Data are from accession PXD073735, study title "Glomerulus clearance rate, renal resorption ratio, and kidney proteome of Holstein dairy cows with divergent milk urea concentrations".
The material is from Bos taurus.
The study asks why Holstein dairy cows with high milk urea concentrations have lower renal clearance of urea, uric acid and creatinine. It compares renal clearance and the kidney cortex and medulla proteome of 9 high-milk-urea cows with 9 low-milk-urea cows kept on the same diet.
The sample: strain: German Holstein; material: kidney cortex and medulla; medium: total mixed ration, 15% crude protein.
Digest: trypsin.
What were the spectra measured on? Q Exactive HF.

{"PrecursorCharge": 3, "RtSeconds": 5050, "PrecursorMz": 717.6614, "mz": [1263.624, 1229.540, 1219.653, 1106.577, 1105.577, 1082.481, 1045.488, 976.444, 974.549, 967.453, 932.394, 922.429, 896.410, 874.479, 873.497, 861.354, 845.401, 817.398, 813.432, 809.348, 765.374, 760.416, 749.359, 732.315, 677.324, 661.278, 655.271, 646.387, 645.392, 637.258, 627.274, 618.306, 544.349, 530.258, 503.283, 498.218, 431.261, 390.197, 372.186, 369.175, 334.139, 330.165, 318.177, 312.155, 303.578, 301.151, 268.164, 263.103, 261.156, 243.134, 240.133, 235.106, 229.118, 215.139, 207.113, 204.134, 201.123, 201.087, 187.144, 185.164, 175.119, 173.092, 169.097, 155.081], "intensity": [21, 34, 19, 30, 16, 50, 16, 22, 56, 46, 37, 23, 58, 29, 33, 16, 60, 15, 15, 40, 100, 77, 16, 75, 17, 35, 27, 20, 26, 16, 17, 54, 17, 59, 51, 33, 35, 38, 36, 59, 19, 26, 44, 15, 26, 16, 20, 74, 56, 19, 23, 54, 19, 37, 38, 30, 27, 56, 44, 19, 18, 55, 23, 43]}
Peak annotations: {"y2": 261.16, "y3": 390.20, "y4": 503.28, "y5": 618.31, "y6": 765.37, "y7": 896.41, "y8": 967.45, "y9": 1082.48, "y10": 1229.54, "b2": 235.11, "b6": 655.27, "b8": 809.35, "b9": 922.43, "y3-H2O": 372.19, "y5-NH3^2+": 301.15, "b6-H2O": 637.26, "a2": 207.11, "a6": 627.27, "PGI internal": 268.16, "FDA internal": 334.14, "PGIFD internal": 530.26}
Shortlist:
1. YAGESFPGIFDAMFDIENK (high, 99%)
Theoretical neutral mass: 2149.9667 Da
Intensity explained: 38%
Bond coverage: 12 of 18
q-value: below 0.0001
Neutral mass: 2149.962 Da
Order not shown by the fragments: Y1-A2, G3-F6, P7-G8, N18-K19
Likely also present: AEPAAEEYALMTIDTIINGK/3 at m/z 717.36, with b2 201.09, y2 204.13, y3 318.18, b4 369.18, y4 431.26, y6 645.39, y7 760.42, y8 873.50, b9 932.39, y9 974.55, b10 1045.49